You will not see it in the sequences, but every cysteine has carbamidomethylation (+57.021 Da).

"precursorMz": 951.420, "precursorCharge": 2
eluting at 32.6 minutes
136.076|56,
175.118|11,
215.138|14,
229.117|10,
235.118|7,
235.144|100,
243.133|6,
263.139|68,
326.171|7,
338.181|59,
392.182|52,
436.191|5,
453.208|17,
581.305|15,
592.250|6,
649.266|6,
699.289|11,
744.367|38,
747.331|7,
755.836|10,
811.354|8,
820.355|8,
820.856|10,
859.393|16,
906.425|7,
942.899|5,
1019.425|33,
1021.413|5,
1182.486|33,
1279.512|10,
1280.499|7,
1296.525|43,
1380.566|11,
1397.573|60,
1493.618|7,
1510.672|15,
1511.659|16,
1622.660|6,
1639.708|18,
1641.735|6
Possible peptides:
- YVELTNYCDYKDYR (99%)
Calculated monoisotopic mass: 1900.8302 Da; Share of listed intensity explained: 88%; Bond coverage: 12 of 13; Measured neutral mass: 1900.825 Da; Order not shown by the fragments: Y1-V2
Ion assignments:
136.076	imm. Y
175.118	y1
215.138	int LT
229.117	int VE
235.144	a2
243.133	int EL
263.139	b2
338.181	y2
392.182	b3
453.208	y3
581.305	y4
699.289	y10(2+)
744.367	y5
755.836	y11(2+)
811.354	y12-18(2+)
820.355	y12(2+)
820.856	y12(2+) 13C
859.393	y6
942.899	p-17(2+)
1019.425	y7
1182.486	y8
1279.512	y9-17
1296.525	y9
1397.573	y10
1510.672	y11
1622.660	y12-17
1639.708	y12

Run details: Sample conditions: run type: standard. Fragmentation was done with HCD. Sample: chemically synthesised peptides.